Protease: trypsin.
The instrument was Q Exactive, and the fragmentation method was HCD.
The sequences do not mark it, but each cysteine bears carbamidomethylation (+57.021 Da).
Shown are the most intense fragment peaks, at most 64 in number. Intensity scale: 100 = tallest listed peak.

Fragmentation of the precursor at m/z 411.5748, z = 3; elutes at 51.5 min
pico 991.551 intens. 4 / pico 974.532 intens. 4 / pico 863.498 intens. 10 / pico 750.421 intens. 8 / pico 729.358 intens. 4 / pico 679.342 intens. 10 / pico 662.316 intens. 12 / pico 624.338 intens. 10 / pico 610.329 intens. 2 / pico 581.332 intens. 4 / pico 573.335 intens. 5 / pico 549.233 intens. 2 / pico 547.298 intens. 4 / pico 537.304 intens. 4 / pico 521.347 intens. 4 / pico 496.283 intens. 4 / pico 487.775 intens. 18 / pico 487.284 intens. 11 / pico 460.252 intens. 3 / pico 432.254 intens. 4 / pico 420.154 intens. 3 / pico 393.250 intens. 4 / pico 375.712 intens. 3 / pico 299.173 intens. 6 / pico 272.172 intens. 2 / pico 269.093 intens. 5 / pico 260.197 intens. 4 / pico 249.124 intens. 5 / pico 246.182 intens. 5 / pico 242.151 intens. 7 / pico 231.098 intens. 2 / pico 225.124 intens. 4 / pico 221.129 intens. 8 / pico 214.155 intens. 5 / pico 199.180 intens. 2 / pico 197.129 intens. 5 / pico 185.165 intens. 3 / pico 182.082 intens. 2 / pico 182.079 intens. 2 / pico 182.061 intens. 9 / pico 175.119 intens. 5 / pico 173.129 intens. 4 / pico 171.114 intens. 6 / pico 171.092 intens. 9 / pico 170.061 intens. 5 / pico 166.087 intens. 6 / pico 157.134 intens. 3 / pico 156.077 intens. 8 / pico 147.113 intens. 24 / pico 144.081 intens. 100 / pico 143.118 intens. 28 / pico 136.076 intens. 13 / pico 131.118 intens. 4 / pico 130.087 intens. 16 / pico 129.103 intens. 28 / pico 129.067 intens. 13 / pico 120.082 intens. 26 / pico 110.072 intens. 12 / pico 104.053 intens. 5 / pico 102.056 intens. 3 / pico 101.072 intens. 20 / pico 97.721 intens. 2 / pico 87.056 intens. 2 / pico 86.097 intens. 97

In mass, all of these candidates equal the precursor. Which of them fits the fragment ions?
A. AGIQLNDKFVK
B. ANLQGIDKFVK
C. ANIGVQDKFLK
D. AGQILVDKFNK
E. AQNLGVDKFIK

The answer is A. Compare the matched b and y ions: 14 for A, 7 for B, 4 for C, 7 for D and 3 for E.

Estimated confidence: almost certain
Peak identities:
immonium L/I: 86.10
y1-H2O: 129.10
internal GI-CO: 143.12
immonium F: 120.08
y1: 147.11
a2: 101.07
y8-NH3^2: 487.78
y1-NH3: 130.09
b2: 129.07
y7: 863.50
y6: 750.42
b3: 242.15
internal GI: 171.11
internal GIQ: 299.17
y2: 246.18
a3: 214.16
y3^2: 197.13
y8^2: 496.28
y7^2: 432.25
y10^2: 581.33
y8: 991.55
y8-NH3: 974.53
y4: 521.35
y3: 393.25
y6^2: 375.71
immonium N: 87.06